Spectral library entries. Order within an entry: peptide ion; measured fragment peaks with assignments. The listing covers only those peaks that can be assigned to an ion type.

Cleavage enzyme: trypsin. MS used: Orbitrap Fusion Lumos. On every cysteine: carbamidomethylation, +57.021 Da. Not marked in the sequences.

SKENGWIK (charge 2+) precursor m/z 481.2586
129.102 100 y1-H2O
130.086 18 y1-NH3
147.113 26 y1
159.092 9 imm(W)
198.123 4 b2-H2O
199.107 4 b2-NH3
216.134 12 b2
242.186 2 y2-H2O
260.196 14 y2
283.102 2 internal ENG-H2O
301.114 8 internal ENG
327.165 4 b3-H2O
345.177 4 b3
358.152 7 internal NGW
446.272 3 y3
472.247 3 parent-H2O²⁺
472.742 4 parent-NH3²⁺
487.190 9 internal ENGW
503.297 7 y4
617.336 15 y5
685.288 2 b6-NH3
702.322 7 b6
728.367 16 y6-H2O
746.382 61 y6
787.406 3 a7
798.382 2 b7-NH3
815.410 3 b7
857.449 8 y7-NH3
874.474 12 y7
Assignment confidence: 99%